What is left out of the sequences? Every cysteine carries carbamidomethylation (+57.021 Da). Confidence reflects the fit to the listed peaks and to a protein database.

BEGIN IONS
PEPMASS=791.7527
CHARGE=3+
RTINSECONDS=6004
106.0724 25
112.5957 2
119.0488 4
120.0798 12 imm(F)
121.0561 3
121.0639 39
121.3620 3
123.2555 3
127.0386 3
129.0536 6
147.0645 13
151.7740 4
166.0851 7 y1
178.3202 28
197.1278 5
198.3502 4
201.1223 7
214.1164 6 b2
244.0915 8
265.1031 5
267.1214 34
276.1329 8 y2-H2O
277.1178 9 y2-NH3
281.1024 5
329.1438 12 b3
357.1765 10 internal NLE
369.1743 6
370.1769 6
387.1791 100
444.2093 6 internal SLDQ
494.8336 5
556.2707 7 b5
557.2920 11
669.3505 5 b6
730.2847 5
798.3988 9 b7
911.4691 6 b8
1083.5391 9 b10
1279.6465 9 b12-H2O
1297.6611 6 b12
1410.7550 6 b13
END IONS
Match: VNDINLEIGDLTLISLDQLQF (almost certain, 99%)
Precursor mass error: -4.7 ppm
Bond coverage: 10 of 20
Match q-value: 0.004
Protein: Hydrogenase maturation factor HypA (hypA, Q6M0H0)
Location: 31-51
Observed mass: 2372.236 Da

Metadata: Sampled organism(s): Methanococcus maripaludis. Sample details: material: Strep-Tactin affinity-purified protein complexes. Proteolytic enzyme: trypsin. The peptides were measured on Orbitrap Fusion Lumos.